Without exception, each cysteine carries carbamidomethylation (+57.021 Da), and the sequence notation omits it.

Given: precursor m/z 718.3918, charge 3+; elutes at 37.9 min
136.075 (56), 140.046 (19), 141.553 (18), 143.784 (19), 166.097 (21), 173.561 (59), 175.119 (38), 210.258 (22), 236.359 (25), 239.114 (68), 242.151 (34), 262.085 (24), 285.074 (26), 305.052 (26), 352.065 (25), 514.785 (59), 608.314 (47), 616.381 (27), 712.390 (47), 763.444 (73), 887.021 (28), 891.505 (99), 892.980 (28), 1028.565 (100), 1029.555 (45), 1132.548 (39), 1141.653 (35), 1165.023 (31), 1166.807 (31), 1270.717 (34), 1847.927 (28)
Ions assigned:
* 175.119 = y1
* 616.381 = y5
* 763.444 = y6
* 891.505 = y7
* 1028.565 = y8
* 514.785 = y8²⁺
* 1141.653 = y9
* 239.114 = b2
* 608.314 = b5
* 892.980 = y14-NH3²⁺
* 712.390 = parent-H2O³⁺
* 242.151 = int LQ
* 136.075 = imm Y
Putative peptide: HTLQQYLQLHQFLTQVR (secure)
Modifications: none; Elemental formula: C98H153N29O26; Calculated monoisotopic mass: 2152.1542 Da; Mass error: -0.3 ppm; Share of listed intensity explained: 58%; Bonds covered: 8 of 16

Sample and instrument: The proteins had been digested by trypsin. Instrument used: Orbitrap Fusion.